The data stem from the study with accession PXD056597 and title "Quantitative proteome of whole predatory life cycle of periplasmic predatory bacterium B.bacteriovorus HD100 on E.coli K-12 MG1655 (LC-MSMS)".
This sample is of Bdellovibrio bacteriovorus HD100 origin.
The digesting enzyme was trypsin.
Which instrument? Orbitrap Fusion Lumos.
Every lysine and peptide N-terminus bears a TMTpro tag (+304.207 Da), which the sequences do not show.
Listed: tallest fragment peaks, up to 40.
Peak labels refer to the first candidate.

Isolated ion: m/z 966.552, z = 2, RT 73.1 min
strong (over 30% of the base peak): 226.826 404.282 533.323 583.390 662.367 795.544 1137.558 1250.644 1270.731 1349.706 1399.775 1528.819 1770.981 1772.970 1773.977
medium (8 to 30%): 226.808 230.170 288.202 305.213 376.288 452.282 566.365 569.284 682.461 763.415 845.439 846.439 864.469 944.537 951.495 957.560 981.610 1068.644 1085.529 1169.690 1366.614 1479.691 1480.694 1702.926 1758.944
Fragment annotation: [(305.213, "whole tag"), (376.288, "a1"), (404.282, "b1"), (533.323, "b2"), (566.365, "y5-17"), (583.390, "y5"), (662.367, "b3"), (682.461, "y6"), (763.415, "b4"), (795.544, "y7"), (864.469, "b5"), (951.495, "b6"), (981.610, "y9"), (1068.644, "y10"), (1137.558, "b8"), (1169.690, "y11"), (1250.644, "b9"), (1270.731, "y12"), (1349.706, "b10"), (1399.775, "y13"), (1528.819, "y14")]
Proposed peptides:
1. VEETTSGEIVPVIVR (prob. 99%)
Formula: C79[13C]7H147N19[15N]2O28 | Calculated monoisotopic mass: 1931.0900 Da | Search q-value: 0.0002 | Protein: TPM domain-containing protein (Bd1209, Q6MNN5) | Position in protein: 23-37 | Neutral mass: 1931.089 Da